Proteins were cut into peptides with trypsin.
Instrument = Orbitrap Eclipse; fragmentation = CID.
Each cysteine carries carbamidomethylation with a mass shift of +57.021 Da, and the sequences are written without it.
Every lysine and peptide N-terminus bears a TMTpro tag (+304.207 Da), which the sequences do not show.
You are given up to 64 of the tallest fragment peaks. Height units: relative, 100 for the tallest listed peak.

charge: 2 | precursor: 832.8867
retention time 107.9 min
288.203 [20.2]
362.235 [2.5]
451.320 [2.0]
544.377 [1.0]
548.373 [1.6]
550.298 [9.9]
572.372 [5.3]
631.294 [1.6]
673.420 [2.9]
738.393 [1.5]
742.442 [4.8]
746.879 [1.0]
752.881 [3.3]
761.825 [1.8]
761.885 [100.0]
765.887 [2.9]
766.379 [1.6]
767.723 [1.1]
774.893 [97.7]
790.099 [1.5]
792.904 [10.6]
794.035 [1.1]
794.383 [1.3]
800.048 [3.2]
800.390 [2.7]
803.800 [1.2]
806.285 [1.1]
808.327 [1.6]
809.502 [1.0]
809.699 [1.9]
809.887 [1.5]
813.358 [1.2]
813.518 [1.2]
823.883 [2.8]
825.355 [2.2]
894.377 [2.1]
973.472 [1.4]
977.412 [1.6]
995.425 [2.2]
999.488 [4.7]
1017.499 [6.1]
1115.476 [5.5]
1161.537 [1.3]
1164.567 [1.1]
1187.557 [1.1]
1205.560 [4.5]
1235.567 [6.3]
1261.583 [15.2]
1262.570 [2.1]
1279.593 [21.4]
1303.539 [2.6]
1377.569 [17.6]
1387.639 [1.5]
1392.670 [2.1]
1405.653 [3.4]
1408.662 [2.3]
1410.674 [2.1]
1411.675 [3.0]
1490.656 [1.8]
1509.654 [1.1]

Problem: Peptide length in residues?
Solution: Its length is 11 residues.

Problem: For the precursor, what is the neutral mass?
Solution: 1663.759 Da, found by subtracting 1.00728 from the m/z and multiplying the difference by 2.

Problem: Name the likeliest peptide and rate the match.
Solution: GPLTS[Phospho]CDFDLR
Match probability: 0.99
Next best: none close

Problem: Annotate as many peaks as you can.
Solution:
- y2, 288.203
- b1, 362.235
- a3, 544.377
- y4, 550.298
- b3, 572.372
- b4, 673.420
- b5-H3PO4, 742.442
- y6-NH3, 808.327
- parent-H2O^2, 823.883
- y6, 825.355
- y7-H3PO4, 894.377
- y8-H3PO4, 995.425
- b7-H3PO4, 1017.499
- b7, 1115.476
- b8-H3PO4, 1164.567
- y10-H3PO4, 1205.560
- b9-H3PO4, 1279.593
- y10, 1303.539
- b9, 1377.569
- b10-H3PO4, 1392.670
- b10, 1490.656